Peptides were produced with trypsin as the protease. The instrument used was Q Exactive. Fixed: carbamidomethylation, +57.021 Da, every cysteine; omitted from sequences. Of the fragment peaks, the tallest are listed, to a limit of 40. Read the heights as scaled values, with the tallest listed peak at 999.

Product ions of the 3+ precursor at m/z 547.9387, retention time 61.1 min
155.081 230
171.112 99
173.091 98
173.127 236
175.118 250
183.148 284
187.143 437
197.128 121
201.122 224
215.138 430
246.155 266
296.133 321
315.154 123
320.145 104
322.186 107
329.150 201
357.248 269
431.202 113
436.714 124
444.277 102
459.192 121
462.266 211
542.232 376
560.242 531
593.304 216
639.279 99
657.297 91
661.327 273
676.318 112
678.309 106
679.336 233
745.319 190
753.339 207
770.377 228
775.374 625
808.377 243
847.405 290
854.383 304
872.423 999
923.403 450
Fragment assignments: 296.133 b3, 320.145 b6-H2O 2+, 329.150 b6 2+, 357.248 y3, 431.202 a4, 436.714 y8 2+, 444.277 y4, 459.192 b4, 542.232 b5-H2O, 560.242 b5, 639.279 b6-H2O, 657.297 b6, 661.327 y6, 770.377 b7, 775.374 y7, 872.423 y8
Likeliest peptide: TGHYTPIPNGCSPLK, high
Calculated monoisotopic mass: 1640.7981 Da | Error: -2.3 ppm | Matched intensity: 46% | Bond coverage: 9 of 14 | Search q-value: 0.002 | Order not shown by the fragments: T1-H3, G10-C11, P13-K15